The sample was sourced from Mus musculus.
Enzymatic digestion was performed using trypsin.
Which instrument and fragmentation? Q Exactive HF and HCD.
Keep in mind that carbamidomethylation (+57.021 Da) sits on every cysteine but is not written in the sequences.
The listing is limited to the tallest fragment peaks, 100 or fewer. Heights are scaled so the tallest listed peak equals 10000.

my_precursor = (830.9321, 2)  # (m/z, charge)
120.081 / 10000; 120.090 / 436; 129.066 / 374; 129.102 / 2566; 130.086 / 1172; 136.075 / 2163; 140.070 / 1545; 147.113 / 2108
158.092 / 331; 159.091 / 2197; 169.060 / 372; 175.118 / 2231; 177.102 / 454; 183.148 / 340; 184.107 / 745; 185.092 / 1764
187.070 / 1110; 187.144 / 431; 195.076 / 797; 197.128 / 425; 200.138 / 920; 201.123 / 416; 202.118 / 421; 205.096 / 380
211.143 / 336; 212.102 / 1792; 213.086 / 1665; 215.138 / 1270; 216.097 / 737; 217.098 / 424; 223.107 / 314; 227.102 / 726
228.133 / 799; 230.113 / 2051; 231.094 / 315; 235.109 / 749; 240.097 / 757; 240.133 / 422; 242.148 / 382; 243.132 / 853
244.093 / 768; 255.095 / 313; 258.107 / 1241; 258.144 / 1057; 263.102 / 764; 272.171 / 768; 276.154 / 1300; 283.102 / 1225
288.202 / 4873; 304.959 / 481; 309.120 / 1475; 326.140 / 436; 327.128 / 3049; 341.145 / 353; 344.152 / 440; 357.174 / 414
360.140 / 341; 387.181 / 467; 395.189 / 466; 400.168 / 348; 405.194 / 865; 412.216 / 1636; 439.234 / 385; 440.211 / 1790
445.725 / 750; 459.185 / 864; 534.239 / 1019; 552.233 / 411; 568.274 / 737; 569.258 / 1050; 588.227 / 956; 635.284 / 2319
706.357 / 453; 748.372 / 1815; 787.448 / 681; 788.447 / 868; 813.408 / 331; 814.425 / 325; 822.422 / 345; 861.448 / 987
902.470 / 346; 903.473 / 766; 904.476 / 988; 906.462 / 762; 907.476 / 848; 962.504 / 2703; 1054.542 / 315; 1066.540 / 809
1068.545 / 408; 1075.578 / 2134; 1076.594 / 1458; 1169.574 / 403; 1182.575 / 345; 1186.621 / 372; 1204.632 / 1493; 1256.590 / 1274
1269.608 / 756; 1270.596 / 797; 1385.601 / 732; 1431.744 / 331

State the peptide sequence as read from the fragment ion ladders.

The uncharged mass of the precursor at m/z 830.9321 (2+) is 1659.850 Da.

y series from the C-terminal end, starting value H2O + H+ (19.018):
y1 147.113: +128.095 = K
y2 276.154: +129.041 = E
y3 405.194: +129.040 = E
y4 534.239: +129.045 = E
y5 635.284: +101.045 = T
y6 748.372: +113.088 = L/I
y7 861.448: +113.076 = L/I
y8 962.504: +101.056 = T
y9 1075.578: +113.074 = L/I
y10 1204.632: +129.054 = E
y12 1431.744: +227.112 = a gap (could be L/I + N, or Q + V, in either order)
Last y ion to MH+: 229.11 = a gap (could be Q + T, in either order)

b ladder, starting at 1.007 for a proton, read from the N-terminus:
b2 230.113: +229.106 = a gap (could be Q + T, in either order)
b3 344.152: +114.039 = N

Between the cleavages of b 344.152 and y 1204.632, by the precursor mass: 113.08 = L/I

The steps fix [gap 229.106]NLELTLLTEEEK, where a mass stands for residues that they leave open. Mass does not tell L from I, so L stands for either.

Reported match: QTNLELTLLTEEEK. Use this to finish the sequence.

Gap 229.106 -> QT (229.106)
Whole peptide: calculated 1659.857 Da, measured 1659.850.

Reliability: 99%
Peak identities:
y1: 147.113
y2: 276.154
y3: 405.194
y4: 534.239
y5: 635.284
y6: 748.372
y7: 861.448
y8: 962.504
y9: 1075.578
y10: 1204.632
y12: 1431.744
b2: 230.113
b3: 344.152
y1-H2O: 129.102
y1-NH3: 130.086
y2-H2O: 258.144
y3-H2O: 387.181
y10-H2O: 1186.621
b2-H2O: 212.102
b2-NH3: 213.086
b3-H2O: 326.140
b3-NH3: 327.128
b4-H2O: 439.234
b4-NH3: 440.211
b5-H2O: 568.274
b5-NH3: 569.258
a2: 202.118
parent-NH3²⁺: 822.422
internal NLE: 357.174
internal TEE: 360.140